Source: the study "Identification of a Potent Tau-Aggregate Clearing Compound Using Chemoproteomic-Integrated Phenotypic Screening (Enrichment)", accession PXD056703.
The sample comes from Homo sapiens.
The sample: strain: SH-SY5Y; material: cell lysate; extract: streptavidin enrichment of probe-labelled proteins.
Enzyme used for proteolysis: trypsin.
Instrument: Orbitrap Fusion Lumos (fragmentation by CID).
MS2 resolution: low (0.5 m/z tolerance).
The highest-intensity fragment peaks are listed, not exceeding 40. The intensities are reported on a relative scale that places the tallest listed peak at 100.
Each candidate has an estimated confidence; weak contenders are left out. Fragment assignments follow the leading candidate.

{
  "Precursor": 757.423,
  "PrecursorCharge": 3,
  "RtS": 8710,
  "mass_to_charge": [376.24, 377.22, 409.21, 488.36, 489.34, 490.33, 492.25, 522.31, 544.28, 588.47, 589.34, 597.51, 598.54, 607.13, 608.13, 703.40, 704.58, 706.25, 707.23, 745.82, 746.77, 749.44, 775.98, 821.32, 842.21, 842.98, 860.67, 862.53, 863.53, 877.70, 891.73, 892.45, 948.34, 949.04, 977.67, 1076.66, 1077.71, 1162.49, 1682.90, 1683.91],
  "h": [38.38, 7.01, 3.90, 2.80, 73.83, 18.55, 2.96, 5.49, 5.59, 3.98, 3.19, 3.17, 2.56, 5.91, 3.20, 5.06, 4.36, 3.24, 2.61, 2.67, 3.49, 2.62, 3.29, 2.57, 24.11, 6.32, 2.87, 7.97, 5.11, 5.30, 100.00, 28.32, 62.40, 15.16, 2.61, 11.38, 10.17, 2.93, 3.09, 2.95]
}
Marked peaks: y1 at 376.24, y1 13C at 377.22, b4 at 409.21, y2 at 489.34, y2 13C at 490.33, b5 at 522.31, y3 at 588.47, y4 at 703.40, b8 at 749.44, b16^2+ at 842.21, b9 at 862.53, b9 13C at 863.53, b17^2+ at 891.73, b18^2+ at 948.34, b10 at 977.67, b11 at 1076.66, b16 at 1682.90, b16 13C at 1683.91
Peptide: LPVVIGGLLDVDC(cam)SEDVIK(tmt)
Posterior probability: 0.99
Elemental formula: C98[13C]4H173N22[15N]O32S; Monoisotopic mass: 2269.2442 Da; Intensity explained: 76%; Bonds covered: 10 of 18; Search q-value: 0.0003; Protein: Clathrin heavy chain 1 (CLTC, Q00610); Location: 812-830; Precursor neutral mass: 2269.247 Da